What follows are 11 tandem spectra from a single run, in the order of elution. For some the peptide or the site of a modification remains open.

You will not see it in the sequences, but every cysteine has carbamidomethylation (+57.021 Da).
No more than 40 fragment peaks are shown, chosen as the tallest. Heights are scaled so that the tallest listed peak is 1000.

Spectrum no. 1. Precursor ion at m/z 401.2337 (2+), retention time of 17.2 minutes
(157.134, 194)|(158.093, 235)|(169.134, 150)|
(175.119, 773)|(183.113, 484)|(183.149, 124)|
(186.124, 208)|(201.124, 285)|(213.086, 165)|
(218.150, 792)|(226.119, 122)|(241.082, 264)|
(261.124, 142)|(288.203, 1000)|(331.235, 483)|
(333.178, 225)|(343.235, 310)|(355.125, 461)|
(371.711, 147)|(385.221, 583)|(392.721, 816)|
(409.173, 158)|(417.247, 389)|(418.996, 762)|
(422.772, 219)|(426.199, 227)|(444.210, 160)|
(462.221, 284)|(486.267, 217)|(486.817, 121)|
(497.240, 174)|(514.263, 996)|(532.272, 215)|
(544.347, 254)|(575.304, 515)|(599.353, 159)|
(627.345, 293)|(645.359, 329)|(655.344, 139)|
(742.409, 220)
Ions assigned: -
Best candidate: no reliable match

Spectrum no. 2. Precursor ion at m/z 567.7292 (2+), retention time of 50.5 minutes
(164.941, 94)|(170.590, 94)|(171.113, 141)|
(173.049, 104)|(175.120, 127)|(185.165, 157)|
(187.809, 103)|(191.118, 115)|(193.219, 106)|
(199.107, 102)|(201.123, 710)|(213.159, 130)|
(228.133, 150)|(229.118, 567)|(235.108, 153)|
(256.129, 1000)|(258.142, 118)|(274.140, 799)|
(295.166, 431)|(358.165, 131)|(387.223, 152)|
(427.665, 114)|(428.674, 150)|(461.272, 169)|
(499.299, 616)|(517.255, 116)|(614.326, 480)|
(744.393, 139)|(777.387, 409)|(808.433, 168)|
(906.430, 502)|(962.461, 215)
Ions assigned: -
Best candidate: none found

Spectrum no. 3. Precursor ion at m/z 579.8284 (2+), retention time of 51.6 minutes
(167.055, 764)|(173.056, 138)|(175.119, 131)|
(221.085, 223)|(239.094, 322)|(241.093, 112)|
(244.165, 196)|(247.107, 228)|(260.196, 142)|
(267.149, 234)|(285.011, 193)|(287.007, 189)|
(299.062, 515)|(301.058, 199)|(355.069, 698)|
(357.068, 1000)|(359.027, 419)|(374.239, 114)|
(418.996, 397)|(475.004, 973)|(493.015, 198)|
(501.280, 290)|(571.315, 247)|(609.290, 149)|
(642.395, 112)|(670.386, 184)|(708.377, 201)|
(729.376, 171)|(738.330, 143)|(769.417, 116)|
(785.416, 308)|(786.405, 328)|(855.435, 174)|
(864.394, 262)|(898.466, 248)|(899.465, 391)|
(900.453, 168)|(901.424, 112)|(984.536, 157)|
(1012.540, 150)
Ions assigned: y2 260.196; y3 374.239; parent-NH3(2+) 571.315; b6 785.416; y8-H2O 984.536; b8 1012.540
Best candidate: RKEELENLK
Est. probability: 0.60

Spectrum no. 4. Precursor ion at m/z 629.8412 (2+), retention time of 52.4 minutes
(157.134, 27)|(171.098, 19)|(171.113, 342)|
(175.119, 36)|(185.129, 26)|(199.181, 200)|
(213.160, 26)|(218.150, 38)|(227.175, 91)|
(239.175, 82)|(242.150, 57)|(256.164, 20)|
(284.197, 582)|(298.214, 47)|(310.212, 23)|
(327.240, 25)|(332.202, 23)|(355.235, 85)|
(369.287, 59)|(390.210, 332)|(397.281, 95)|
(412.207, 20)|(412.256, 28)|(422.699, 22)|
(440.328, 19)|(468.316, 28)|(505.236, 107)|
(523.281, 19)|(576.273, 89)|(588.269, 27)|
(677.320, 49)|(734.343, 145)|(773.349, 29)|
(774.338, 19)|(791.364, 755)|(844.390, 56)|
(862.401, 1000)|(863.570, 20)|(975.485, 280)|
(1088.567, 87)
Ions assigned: -
Best candidate: unknown

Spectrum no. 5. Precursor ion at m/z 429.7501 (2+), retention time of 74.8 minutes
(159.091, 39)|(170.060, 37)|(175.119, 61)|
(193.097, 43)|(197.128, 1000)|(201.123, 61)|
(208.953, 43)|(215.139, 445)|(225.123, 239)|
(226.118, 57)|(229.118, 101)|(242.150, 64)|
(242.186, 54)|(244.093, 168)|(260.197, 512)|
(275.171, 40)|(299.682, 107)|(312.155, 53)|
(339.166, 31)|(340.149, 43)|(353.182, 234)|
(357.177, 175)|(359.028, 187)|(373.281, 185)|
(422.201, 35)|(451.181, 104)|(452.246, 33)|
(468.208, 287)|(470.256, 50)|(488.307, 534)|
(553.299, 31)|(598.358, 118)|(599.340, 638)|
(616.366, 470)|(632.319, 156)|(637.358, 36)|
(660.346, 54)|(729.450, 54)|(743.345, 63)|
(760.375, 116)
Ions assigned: internal DI-CO 201.123; a2 215.139; b2-H2O 225.123; internal DI 229.118; internal LQ 242.150; y2-H2O 242.186; internal QD 244.093; y2 260.197; y5-H2O(2+) 299.682; b3-H2O 353.182; internal LQD 357.177; y3 373.281; b4-H2O 468.208; y4 488.307; y5-H2O 598.358; y5-NH3 599.340; y5 616.366; y6 729.450
Best candidate: ELQDILK
Est. probability: 0.98
Mods: none | Chemical formula: C38H67N9O13 | Calculated mass: 857.4858 Da | Bond coverage: 5 of 6 | Order not fixed by the main ion series: L6-K7

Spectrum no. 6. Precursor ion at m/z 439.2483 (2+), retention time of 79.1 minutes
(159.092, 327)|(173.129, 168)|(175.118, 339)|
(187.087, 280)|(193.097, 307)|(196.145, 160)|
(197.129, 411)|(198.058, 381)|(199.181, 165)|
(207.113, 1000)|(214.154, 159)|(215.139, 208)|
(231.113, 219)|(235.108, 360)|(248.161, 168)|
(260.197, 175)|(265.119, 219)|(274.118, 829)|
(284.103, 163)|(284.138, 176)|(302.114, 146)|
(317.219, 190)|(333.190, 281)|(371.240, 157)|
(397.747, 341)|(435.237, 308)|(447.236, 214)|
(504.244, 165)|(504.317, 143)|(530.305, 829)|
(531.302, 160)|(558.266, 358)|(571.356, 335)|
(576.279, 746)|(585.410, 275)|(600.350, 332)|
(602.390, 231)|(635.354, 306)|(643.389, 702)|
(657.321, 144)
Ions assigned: -
Best candidate: none found

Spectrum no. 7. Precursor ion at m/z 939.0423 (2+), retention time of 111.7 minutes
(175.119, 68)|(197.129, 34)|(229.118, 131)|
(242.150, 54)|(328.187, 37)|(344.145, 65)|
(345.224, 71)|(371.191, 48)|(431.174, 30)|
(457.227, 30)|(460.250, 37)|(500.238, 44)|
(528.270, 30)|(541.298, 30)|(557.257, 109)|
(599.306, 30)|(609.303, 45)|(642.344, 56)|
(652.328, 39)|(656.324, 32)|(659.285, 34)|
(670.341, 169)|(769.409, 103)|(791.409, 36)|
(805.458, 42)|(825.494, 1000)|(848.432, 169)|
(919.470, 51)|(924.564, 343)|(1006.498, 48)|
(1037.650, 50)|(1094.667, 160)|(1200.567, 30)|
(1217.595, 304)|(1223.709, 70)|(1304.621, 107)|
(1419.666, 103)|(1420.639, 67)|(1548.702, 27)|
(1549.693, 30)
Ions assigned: -
Best candidate: unassigned
Part of the spectrum fits: LDVEDSPNSAGSMIDAVR/2 at m/z 938.44, with y1 175.119; b2 229.118; b3 328.187; y3 345.224; b4 457.227; y4 460.250; b6 659.285; y7 791.409; y8 848.432; y9 919.470; y10 1006.498; y12 1217.595; y13 1304.621; y15 1548.702

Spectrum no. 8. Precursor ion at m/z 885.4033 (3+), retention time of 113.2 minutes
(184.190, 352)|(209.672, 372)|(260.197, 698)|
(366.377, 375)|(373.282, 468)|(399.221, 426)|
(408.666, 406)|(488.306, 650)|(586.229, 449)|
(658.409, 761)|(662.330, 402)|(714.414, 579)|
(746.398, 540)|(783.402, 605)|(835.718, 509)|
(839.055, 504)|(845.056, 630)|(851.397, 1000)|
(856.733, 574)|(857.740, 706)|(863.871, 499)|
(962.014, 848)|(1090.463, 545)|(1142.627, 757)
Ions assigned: -
Best candidate: unidentified

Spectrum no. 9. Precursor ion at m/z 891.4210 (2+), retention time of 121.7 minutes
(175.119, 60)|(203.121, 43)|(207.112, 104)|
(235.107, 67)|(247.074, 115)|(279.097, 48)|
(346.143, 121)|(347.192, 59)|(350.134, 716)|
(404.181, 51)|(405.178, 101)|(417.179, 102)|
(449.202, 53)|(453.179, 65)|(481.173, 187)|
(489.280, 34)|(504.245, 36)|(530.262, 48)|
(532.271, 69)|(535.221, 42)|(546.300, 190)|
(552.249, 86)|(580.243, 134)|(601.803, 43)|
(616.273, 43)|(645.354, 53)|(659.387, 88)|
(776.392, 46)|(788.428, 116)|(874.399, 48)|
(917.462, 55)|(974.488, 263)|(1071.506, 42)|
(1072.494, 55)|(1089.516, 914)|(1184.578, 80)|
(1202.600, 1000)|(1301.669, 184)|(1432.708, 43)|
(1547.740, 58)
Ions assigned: -
Best candidate: no reliable match

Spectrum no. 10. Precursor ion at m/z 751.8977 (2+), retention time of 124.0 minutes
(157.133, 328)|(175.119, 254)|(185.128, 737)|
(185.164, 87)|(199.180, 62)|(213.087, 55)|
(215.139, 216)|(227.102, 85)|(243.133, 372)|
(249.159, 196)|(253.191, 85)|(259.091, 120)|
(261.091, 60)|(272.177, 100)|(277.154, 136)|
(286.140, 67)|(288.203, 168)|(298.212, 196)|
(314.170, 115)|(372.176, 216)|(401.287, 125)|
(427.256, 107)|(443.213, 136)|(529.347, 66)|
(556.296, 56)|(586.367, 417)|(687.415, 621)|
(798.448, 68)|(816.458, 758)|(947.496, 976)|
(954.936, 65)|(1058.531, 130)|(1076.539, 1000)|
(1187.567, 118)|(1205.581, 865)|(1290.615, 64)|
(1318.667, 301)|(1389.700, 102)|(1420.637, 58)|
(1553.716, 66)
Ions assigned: -
Best candidate: unidentified

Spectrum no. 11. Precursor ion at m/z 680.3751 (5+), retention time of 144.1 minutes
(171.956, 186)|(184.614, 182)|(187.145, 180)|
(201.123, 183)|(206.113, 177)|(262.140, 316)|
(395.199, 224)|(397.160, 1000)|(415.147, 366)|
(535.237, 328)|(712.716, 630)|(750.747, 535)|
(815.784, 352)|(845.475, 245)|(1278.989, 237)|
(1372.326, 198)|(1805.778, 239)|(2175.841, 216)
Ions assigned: -
Best candidate: none found

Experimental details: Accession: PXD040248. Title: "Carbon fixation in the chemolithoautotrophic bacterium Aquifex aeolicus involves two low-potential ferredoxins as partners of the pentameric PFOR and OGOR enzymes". The sample material stems from Aquifex aeolicus. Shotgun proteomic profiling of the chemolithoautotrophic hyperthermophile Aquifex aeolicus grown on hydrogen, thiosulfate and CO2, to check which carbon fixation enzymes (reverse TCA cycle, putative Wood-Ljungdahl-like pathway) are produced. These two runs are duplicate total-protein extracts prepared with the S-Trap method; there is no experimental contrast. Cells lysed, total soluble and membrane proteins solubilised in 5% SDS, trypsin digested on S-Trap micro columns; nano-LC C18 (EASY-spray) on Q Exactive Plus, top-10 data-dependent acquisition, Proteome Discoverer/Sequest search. Recorded for this sample: strain: VF5; material: cells; medium: SME mineral medium with thiosulfate under H2/CO2; time: late exponential phase; extract: total protein extract (5% SDS), S-Trap digestion. Protease: trypsin. These are HCD spectra.